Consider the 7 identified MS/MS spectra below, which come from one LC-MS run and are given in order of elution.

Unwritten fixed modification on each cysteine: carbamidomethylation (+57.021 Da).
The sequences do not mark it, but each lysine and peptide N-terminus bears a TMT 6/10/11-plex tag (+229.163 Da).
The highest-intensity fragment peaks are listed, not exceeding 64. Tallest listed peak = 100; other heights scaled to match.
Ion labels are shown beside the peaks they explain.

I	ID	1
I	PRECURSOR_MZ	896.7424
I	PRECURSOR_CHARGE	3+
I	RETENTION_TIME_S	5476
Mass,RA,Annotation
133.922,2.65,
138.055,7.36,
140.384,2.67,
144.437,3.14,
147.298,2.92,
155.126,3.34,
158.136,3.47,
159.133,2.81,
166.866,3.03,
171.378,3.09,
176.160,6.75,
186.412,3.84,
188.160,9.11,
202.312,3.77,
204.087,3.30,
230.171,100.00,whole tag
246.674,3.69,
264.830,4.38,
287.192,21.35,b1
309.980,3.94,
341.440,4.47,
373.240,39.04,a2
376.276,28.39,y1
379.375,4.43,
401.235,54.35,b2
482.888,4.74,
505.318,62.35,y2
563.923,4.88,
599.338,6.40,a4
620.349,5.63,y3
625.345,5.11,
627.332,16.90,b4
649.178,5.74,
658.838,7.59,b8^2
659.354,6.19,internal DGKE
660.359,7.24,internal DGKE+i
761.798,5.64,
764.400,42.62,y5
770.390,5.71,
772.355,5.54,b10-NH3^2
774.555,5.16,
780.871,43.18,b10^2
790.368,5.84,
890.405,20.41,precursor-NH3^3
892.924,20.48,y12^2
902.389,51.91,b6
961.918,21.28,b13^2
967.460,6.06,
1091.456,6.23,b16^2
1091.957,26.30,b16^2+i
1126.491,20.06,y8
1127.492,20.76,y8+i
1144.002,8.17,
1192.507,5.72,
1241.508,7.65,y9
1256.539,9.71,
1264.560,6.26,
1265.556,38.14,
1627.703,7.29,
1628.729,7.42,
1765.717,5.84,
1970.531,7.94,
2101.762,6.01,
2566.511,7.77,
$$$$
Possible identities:
#1 GNPECDGKEDCSDGSDEK with an M+2 precursor | 99%
Chemical formula: C98[13C]12H175N26[15N]3O44S2
Calculated monoisotopic mass: 2685.2103 Da
Protein match: Suppressor of tumorigenicity 14 protein (ST14, Q9Y5Y6)
Order taken from the database: P3-E4, C5-D6, G7-K8, C11-D13, G14-S15

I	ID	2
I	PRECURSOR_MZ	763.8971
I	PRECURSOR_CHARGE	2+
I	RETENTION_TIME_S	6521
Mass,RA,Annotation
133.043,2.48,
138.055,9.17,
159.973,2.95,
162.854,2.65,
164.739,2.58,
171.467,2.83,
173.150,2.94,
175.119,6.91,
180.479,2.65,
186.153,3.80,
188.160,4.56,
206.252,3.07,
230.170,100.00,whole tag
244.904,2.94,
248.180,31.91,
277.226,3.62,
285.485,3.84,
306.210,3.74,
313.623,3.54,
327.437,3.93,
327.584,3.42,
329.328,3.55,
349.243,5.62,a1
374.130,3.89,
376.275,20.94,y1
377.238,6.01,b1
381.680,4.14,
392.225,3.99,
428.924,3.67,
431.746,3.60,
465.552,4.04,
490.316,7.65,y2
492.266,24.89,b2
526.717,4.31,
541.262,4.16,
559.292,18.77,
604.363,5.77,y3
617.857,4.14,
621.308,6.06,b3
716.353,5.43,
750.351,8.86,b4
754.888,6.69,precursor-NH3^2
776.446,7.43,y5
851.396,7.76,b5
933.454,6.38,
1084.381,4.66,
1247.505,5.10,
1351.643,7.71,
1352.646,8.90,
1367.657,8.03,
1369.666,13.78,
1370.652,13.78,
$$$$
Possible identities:
#1 FDEETANNK with an M+1 precursor | 99%
Chemical formula: C60[13C]8H106N14[15N]2O23
Calculated monoisotopic mass: 1524.7826 Da
Protein match: Tropomodulin-2 (TMOD2, Q9NZR1)
Order taken from the database: none

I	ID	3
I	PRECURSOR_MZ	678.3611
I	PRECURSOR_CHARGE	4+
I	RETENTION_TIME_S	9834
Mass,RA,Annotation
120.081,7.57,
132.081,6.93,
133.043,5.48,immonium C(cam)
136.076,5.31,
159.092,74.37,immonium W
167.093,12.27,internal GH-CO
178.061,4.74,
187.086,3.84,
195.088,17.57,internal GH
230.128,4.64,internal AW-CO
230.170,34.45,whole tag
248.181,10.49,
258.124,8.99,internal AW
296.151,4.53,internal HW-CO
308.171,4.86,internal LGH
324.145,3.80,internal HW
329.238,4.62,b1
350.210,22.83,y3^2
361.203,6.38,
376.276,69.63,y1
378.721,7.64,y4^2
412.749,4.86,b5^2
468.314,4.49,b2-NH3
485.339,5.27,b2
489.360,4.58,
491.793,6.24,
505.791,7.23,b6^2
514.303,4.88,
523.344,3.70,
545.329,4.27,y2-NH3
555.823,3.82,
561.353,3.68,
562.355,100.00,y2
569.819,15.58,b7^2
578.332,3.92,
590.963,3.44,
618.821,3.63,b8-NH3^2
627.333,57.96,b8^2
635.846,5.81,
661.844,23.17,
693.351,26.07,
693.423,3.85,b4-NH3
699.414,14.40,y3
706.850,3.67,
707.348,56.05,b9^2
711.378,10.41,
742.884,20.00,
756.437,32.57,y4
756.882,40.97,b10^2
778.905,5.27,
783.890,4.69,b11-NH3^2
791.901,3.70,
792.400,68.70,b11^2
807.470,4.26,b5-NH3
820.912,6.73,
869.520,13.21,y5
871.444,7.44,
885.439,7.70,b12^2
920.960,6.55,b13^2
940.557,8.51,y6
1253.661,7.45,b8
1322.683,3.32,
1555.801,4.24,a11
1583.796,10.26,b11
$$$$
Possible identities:
#1 VRPQNWQDCVAWALGHWK with an M+1 precursor | 99%
Chemical formula: C119[13C]8H187N33[15N]2O29S
Calculated monoisotopic mass: 2708.4164 Da
Protein match: Ubiquitin-like modifier-activating enzyme 7 (UBA7, P41226)
Order taken from the database: P3-N5

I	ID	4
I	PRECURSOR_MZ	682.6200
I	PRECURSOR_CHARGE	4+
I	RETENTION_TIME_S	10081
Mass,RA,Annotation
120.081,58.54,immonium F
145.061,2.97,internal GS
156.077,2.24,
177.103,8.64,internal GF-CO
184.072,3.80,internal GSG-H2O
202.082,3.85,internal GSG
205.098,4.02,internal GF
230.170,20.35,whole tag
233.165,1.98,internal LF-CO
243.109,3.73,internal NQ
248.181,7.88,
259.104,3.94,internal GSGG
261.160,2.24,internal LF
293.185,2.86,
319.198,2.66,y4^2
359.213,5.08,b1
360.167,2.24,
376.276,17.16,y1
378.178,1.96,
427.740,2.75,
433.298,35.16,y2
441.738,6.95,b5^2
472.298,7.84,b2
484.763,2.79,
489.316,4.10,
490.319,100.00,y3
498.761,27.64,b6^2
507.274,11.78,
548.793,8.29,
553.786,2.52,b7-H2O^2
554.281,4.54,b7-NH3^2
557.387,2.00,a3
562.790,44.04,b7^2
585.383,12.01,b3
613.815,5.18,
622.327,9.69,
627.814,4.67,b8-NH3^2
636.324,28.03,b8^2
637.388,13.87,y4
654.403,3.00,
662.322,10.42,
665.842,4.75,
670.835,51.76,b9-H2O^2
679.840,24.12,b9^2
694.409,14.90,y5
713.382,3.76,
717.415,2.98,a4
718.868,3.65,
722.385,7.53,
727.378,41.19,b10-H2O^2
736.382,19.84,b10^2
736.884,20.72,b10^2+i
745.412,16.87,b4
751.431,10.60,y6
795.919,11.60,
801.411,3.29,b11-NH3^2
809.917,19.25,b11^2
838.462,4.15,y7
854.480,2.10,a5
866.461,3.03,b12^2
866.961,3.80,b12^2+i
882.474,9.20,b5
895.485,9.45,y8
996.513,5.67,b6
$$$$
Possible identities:
#1 ELICHNQFSLFLVGSGGFGGK with an M+2 precursor | 99%
Chemical formula: C119[13C]8H195N29[15N]2O33S
Calculated monoisotopic mass: 2724.4463 Da
Protein match: Peroxisomal multifunctional enzyme type 2 (HSD17B4, P51659)
Order taken from the database: none

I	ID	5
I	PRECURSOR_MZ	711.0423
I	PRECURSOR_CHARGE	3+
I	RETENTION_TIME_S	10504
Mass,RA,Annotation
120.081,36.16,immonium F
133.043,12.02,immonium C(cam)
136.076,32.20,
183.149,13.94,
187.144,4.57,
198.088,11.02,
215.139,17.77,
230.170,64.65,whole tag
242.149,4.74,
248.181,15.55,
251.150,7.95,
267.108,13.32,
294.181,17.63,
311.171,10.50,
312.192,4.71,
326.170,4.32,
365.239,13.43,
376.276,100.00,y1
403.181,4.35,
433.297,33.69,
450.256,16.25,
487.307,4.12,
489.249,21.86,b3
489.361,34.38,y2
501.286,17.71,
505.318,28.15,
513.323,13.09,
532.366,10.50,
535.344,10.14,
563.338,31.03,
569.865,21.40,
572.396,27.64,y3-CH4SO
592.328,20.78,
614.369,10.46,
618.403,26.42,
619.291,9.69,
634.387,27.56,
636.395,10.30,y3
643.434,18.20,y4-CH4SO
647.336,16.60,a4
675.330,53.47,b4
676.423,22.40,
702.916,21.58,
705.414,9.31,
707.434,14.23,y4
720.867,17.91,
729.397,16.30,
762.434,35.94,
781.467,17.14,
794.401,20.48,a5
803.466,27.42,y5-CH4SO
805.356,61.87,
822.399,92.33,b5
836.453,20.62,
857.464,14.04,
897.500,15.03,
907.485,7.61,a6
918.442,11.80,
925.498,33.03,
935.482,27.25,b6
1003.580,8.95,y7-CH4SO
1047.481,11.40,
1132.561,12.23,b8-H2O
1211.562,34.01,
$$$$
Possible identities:
#1 DGSWFIQSLCAM[+15.9949]LK with an M+1 precursor | 99%
Chemical formula: C90[13C]8H154N20[15N]2O26S2
Calculated monoisotopic mass: 2129.1055 Da
Protein match: Caspase-3 (CASP3, P42574)
Order taken from the database: D1-S3, Q7-C10

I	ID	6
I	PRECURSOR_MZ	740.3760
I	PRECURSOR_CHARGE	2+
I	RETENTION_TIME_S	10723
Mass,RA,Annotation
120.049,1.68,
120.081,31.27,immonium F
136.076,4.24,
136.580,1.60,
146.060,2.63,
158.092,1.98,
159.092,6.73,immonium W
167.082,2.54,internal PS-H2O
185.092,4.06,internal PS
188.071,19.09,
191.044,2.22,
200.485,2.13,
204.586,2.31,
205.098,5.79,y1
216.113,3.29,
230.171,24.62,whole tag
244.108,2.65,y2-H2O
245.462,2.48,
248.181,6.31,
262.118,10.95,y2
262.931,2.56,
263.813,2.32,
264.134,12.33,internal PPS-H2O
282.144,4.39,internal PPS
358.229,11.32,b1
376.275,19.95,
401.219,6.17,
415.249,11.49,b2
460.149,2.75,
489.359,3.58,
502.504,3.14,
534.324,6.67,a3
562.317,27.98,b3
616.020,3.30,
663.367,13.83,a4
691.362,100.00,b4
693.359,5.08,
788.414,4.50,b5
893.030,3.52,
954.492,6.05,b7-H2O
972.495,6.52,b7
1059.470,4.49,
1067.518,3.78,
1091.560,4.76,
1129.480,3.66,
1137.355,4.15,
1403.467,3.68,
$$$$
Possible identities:
#1 QGFEPPSFVGW | 99%
Chemical formula: C69[13C]4H99N14[15N]O18
Calculated monoisotopic mass: 1478.7397 Da
Termini: one end was not made by the enzyme
Order taken from the database: P6-S7, F8-V9

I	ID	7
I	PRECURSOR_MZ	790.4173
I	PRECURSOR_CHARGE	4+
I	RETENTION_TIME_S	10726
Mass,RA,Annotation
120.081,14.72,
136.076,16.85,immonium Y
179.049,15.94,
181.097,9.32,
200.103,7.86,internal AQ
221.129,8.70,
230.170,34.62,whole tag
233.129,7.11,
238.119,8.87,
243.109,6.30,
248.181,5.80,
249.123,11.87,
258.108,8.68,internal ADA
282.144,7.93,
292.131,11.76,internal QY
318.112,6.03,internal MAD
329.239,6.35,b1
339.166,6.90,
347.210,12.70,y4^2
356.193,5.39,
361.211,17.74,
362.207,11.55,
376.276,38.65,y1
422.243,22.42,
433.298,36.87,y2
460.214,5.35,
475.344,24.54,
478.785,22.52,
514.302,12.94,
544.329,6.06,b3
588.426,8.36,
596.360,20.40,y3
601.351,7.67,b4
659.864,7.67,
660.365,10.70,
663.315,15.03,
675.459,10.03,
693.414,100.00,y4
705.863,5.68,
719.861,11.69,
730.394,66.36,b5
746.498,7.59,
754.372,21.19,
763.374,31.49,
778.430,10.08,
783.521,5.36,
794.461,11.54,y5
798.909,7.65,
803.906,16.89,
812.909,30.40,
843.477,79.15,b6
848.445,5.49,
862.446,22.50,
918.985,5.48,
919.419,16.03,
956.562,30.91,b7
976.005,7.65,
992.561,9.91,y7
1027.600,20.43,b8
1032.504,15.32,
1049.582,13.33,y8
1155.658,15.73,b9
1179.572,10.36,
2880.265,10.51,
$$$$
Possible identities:
#1 VTNGELLAQYMADAASELGPTTPYGK with an M+3 precursor | 99%
Chemical formula: C134[13C]8H225N31[15N]2O45S
Calculated monoisotopic mass: 3154.6262 Da
Protein match: Endophilin-B2 (SH3GLB2, Q9NR46)
Order taken from the database: T2-N3, Y10-L18, P20-T21

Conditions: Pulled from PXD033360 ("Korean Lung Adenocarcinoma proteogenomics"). The sample under study is from Homo sapiens. Sample details: material: lung tissue; clinical group: never-smoker lung adenocarcinoma without EGFR or ALK alteration; extract: tryptic peptides, high-pH reversed-phase fraction, global proteome; fraction: 23. Proteins were cut into peptides with trypsin. Precursors were fragmented using HCD; instrument: Q Exactive.